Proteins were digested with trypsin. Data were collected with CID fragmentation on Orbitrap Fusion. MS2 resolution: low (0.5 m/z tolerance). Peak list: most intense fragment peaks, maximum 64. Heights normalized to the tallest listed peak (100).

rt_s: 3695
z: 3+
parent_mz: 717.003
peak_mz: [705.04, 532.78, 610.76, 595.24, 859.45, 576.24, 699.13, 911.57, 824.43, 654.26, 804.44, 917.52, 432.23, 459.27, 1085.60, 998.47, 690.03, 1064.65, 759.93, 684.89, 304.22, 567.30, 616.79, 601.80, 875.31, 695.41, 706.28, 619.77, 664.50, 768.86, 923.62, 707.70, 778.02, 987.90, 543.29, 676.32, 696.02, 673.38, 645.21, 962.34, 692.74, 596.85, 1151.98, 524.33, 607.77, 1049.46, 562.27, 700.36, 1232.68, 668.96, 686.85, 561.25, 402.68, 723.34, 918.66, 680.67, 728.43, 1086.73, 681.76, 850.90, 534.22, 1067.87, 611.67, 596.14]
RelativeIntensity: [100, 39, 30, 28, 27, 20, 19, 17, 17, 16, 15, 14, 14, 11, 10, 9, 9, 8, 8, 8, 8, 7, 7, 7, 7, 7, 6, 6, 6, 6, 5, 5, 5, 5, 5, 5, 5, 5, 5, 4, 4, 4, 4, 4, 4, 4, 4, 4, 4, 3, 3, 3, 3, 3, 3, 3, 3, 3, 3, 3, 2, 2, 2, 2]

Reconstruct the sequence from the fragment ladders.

Precursor at m/z 717.003 and 3+, hence neutral mass 2147.987 Da.

Starting from water plus a proton (19.018), the y series reads from the C-terminus:
y2 304.22: +285.20 = possibly E + R, or V + W (order not shown)
y3 432.23: +128.01 = Q
y4 595.24: +163.01 = Y
y5 723.34: +128.10 = Q
y6 824.43: +101.09 = T
y7 911.57: +87.14 = S
y8 998.47: +86.90 = S
y9 1085.60: +87.13 = S
y10 1232.68: +147.08 = perhaps F, or M(+15.99)
From the end of the y ladder to the whole peptide (MH+): 916.31 = residues left unassigned

Reading the b ions from the N-terminus, with a proton (1.007) as the start:
b? 561.25: +560.24 = residues left unassigned
b? 676.32: +115.07 = D
b? 804.44: +128.12 = Q
b? 917.52: +113.08 = L/I
b? 1064.65: +147.13 = perhaps F, or M(+15.99)

The steps fix [560.24]DQL[147.13]SSSTQYQ[285.20], where a mass stands for residues that they leave open. Any L could be I.

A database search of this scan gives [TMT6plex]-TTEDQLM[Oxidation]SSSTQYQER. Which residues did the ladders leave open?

The gap of 560.24 is [TMT6plex]-TTE, calculated 560.301.
The gap of 147.13 is M[Oxidation], calculated 147.035.
The gap of 285.20 is ER, calculated 285.144.
Calculated mass 2147.984 Da; observed 2147.987 Da.

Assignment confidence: 99%
What each peak is:
ion	m/z
y2	304.22
y3	432.23
y4	595.24
y5	723.34
y6	824.43
y7	911.57
y8	998.47
y9	1085.60
y10	1232.68
y10^2	616.79
y11^2	673.38
b3	561.25
b4	676.32
b5	804.44
b6	917.52
b6^2	459.27
b7	1064.65
b7^2	532.78
b8^2	576.24
b12^2	778.02
b14^2	923.62
b9-18^2	610.76
b10-18^2	654.26
b11-18^2	705.04
y14^2 or b13^2	859.45
y4 isotope	596.14
b6 isotope	918.66
y9 isotope	1086.73